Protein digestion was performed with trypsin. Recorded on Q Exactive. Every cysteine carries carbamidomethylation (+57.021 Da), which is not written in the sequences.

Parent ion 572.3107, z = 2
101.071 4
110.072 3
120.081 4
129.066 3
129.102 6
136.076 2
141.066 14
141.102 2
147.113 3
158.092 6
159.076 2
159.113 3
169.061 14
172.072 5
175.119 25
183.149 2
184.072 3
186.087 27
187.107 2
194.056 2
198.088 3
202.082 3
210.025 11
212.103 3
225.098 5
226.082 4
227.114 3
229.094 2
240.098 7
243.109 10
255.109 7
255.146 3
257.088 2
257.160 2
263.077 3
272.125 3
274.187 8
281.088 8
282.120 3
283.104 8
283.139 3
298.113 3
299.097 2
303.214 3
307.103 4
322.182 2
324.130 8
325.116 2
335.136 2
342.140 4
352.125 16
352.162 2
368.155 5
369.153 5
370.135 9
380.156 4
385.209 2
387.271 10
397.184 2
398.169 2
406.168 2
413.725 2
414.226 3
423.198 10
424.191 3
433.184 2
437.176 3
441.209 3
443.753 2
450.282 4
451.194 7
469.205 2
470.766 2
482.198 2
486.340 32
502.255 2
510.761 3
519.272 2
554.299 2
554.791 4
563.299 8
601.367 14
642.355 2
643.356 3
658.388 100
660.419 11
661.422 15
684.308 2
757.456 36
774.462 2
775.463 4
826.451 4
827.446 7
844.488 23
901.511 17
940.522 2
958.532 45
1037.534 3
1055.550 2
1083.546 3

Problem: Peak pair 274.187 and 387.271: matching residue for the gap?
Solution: The gap is 113.084, which matches leucine or isoleucine (L/I), residue mass 113.084.

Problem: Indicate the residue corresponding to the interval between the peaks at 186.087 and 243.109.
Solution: The gap comes to 57.022. The residue that fits is glycine (G), residue mass 57.021.

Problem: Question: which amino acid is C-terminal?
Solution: R, arginine.

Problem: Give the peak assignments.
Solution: 175.119: y1 +R | 274.187: y2 +V | 387.271: y3 +L | 486.340: y4 +V | 601.367: y5 +D | 658.388: y6 +G | 757.456: y7 +V | 844.488: y8 +S | 901.511: y9 +G | 958.532: y10 +G | 186.087: b2 +AN | 243.109: b3 +G | 257.160: y2-NH3 | 940.522: y10-H2O | 470.766: y10-H2O(2+) | 1055.550: y11-NH3 | 169.061: b2-NH3 | 225.098: b3-H2O | 226.082: b3-NH3 | 282.120: b4-H2O | 283.104: b4-NH3 | 369.153: b5-H2O | 370.135: b5-NH3 | 469.205: b6-NH3 | 158.092: a2 | 563.299: parent-H2O(2+) | 159.113: int. SV-CO | 172.072: int. NG | 184.072: int. GGS-H2O | 187.107: int. SV | 202.082: int. GGS | 229.094: int. NGG | 272.125: int. VGD | 385.209: int. GDVL

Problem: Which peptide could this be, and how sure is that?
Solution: ANGGSVGDVLVR (99%)

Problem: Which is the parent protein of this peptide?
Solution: CBS domain protein (C7S16_0358, A0AAW9D3Q0, Burkholderia thailandensis), residues 61 to 72.

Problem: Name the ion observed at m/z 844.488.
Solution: m/z 844.488: y8, the last 8 residues (SVGDVLVR), charge 1+.